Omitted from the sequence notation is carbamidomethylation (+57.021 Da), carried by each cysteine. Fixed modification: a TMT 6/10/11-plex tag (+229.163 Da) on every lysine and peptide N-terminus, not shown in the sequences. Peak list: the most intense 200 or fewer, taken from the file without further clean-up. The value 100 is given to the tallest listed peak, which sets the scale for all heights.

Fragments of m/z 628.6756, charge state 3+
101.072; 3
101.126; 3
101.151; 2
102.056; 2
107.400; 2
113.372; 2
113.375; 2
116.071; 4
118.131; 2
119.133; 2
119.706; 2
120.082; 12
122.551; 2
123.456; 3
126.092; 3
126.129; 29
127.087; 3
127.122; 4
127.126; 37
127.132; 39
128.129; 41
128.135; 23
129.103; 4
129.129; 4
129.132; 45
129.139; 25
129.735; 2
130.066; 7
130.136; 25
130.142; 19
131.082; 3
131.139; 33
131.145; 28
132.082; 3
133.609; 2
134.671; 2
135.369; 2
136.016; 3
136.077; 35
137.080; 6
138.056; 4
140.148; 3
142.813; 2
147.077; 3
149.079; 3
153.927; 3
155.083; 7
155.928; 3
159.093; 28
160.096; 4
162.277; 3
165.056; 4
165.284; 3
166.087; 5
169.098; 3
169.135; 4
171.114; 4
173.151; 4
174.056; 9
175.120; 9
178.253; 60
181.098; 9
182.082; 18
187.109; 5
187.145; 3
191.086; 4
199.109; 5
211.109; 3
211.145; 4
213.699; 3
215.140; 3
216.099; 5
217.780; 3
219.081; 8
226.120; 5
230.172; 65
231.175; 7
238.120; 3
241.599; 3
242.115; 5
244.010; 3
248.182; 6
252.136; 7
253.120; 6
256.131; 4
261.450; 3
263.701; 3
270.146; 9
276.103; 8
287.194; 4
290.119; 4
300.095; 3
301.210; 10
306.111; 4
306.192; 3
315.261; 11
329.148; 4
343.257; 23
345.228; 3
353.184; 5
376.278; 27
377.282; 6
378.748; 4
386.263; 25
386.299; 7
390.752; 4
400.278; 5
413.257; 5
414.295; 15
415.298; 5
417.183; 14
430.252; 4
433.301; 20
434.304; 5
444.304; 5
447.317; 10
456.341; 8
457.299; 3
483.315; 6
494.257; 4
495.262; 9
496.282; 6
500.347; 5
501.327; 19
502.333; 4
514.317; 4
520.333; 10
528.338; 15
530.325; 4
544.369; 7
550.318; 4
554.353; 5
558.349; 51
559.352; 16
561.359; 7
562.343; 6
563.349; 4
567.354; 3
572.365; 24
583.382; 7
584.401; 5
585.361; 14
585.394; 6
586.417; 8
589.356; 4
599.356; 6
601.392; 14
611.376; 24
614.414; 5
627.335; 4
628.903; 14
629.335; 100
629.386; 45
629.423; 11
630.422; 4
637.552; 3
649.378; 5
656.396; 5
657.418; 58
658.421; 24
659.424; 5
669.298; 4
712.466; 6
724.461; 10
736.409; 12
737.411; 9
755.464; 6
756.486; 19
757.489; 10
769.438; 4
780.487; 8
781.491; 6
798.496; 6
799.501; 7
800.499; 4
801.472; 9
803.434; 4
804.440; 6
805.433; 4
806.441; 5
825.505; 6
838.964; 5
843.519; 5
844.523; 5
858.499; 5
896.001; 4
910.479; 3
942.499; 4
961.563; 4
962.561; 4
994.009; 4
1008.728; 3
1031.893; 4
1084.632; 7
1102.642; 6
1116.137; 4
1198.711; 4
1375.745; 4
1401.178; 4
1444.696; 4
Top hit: ALSGVVSSATLPTAM[Oxidation]AY 85%; or ALSGVVSSATLP[Oxidation]TAMAY 10%
The doubt is over which residue is modified.
Molecular formula: C80[13C]4H139N18[15N]O27S
Matched intensity: 43%
Bond coverage: 11 of 16
Protein match: Major facilitator superfamily MFS_1 (Dhaf_3226, B8G1J2)
Residues: 103-119
Taxon: Desulfitobacterium hafniense
Precursor neutral mass: 1883.005 Da
Specificity: one end was not made by the enzyme
Assignments, taking the likeliest candidate: {"126.129": "reporter ion", "127.122": "reporter ion", "127.126": "reporter ion", "127.132": "reporter ion", "128.129": "reporter ion", "128.135": "reporter ion", "129.129": "reporter ion", "129.132": "reporter ion", "129.139": "reporter ion", "130.136": "reporter ion", "130.142": "reporter ion", "131.139": "reporter ion", "131.145": "reporter ion", "136.077": "imm Y", "137.080": "imm Y isotope", "182.082": "y1", "230.172": "whole tag", "231.175": "whole tag isotope", "252.136": "int(PTA-H2O)", "253.120": "y2", "270.146": "int(PTA)", "290.119": "int(AM[Oxidation]A)", "301.210": "b1", "386.299": "a2", "414.295": "b2", "415.298": "b2 isotope", "417.183": "int(PTAM[Oxidation])", "483.315": "b3-H2O", "501.327": "b3", "502.333": "b3 isotope", "558.349": "b4", "559.352": "b4 isotope", "629.423": "a5", "630.422": "a5 isotope", "657.418": "b5", "658.421": "b5 isotope", "659.424": "b5 2nd isotope", "669.298": "y6", "756.486": "b6", "757.489": "b6 isotope", "825.505": "b7-H2O", "843.519": "b7", "844.523": "b7 isotope", "1084.632": "b10-H2O", "1102.642": "b10"}

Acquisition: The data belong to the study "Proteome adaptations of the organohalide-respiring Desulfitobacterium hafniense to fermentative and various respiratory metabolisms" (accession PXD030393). Species sampled: Desulfitobacterium hafniense DCB-2. Sample conditions: strain: DCB-2; material: cells; extract: OFF-Gel peptide fraction; fraction: 07. Protease: trypsin. The mass spectrometer used was Orbitrap Fusion Lumos, with HCD as the fragmentation method.